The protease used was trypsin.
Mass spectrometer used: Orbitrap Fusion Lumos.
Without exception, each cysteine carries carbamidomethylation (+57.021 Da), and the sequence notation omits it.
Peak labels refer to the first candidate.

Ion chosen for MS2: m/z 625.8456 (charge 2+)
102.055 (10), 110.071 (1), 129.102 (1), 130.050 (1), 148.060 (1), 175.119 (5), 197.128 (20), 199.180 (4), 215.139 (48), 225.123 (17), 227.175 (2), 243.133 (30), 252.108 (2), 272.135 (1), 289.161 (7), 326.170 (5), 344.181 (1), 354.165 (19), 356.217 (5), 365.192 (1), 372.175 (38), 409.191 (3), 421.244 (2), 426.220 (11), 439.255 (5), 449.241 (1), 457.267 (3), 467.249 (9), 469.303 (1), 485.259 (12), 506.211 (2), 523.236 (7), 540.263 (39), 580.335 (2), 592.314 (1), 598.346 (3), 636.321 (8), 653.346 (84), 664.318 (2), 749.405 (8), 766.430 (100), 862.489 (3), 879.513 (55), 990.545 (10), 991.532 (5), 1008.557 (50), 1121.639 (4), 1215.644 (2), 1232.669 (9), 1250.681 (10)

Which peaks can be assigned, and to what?
175.119 → y1+
289.161 → y2+
426.220 → y3+
540.263 → y4+
653.346 → y5+
766.430 → y6+
879.513 → y7+
1008.557 → y8+
1121.639 → y9+
243.133 → b2+
372.175 → b3+
485.259 → b4+
598.346 → b5+
272.135 → y2-NH3+
409.191 → y3-NH3+
523.236 → y4-NH3+
636.321 → y5-NH3+
749.405 → y6-NH3+
862.489 → y7-NH3+
990.545 → y8-H2O+
991.532 → y8-NH3+
225.123 → b2-H2O+
354.165 → b3-H2O+
467.249 → b4-H2O+
580.335 → b5-H2O+
102.055 → a1+
215.139 → a2+
344.181 → a3+
457.267 → a4+
1250.681 → precursor+
199.180 → internal-II-CO
227.175 → internal-II
252.108 → internal-NH
356.217 → internal-LEI
365.192 → internal-INH
469.303 → internal-LEII
110.071 → imm. H

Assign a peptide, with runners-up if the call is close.
ELEIIINHNR
Probability: 99%

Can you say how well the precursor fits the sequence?
A theoretical m/z of 625.8462 puts the error at -1.0 ppm.